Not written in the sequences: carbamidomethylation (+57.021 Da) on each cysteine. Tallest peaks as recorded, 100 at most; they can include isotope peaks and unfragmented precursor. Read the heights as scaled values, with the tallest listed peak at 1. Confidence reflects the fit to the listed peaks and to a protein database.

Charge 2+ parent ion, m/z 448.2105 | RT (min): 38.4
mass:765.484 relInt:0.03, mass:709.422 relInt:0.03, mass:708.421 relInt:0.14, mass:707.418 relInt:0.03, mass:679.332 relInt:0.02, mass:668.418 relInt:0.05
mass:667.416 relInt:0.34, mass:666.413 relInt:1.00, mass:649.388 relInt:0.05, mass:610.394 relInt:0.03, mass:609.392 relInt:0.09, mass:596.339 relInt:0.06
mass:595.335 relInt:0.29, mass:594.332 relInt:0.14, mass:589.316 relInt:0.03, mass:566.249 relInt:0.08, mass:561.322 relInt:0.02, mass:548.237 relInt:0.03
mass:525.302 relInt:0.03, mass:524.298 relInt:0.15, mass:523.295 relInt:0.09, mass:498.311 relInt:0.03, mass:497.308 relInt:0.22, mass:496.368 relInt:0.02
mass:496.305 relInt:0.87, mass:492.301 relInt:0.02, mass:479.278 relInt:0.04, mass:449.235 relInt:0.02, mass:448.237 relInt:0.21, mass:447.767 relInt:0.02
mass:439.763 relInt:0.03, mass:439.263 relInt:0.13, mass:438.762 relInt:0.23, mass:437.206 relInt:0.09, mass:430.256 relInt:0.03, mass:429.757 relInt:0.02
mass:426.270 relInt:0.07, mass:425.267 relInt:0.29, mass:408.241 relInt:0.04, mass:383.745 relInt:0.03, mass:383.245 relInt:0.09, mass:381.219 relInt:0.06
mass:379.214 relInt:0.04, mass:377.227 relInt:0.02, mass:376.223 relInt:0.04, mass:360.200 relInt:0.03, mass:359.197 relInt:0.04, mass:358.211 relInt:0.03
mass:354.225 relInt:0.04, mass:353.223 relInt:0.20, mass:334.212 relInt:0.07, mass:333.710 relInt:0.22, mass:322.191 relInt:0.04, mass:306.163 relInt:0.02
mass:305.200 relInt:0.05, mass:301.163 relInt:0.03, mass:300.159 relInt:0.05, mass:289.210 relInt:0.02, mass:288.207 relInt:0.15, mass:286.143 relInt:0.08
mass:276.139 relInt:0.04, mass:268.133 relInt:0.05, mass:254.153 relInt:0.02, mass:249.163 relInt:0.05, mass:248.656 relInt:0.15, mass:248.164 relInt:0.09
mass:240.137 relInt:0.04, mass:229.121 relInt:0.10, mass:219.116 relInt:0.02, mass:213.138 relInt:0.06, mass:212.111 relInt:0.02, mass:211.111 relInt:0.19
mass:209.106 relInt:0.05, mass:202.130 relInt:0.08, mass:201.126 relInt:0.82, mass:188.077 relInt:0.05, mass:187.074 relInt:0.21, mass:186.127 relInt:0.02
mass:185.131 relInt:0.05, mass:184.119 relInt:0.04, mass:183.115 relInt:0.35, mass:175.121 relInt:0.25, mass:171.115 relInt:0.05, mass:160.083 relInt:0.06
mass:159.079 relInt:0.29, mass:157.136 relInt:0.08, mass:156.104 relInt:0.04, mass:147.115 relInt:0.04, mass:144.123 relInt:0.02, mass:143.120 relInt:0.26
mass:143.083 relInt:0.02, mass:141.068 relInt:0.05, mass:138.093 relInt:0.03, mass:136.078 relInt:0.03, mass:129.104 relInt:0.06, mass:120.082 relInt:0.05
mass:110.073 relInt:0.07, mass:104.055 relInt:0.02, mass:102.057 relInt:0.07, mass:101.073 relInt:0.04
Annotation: 175.121 = y(1) | 306.163 = y(2) | 437.206 = y(3) | 566.249 = y(4) | 679.332 = y(5) | 548.237 = y(4)-18 | 102.057 = a(1) | 104.055 = Imm-M
Match: ESLEMMR (prob. 0.90)
Intensity explained: 6%
Cleavages seen: 5 of 6
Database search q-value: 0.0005
Protein: GNAT family N-acetyltransferase (RAK27_10150, A0AAW9JU23)
Residues: 114-120
Order not shown by the fragments: E1-S2
Looks chimeric with: DALAFQTK (2+), giving 147.115 = y(1) | 187.074 = b(2) | 248.164 = y(2) | 300.159 = b(3) | 376.223 = y(3) | 523.295 = y(4) | 594.332 = y(5) | 707.418 = y(6)

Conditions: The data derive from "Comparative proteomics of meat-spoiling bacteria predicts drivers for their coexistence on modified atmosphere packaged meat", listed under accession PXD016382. Experimental condition: material: bacterial cells; medium: meat simulation medium; time: exponential growth phase. The protein sample was treated with trypsin for digestion. Acquisition details: instrument Q Exactive HF-X, fragmentation HCD.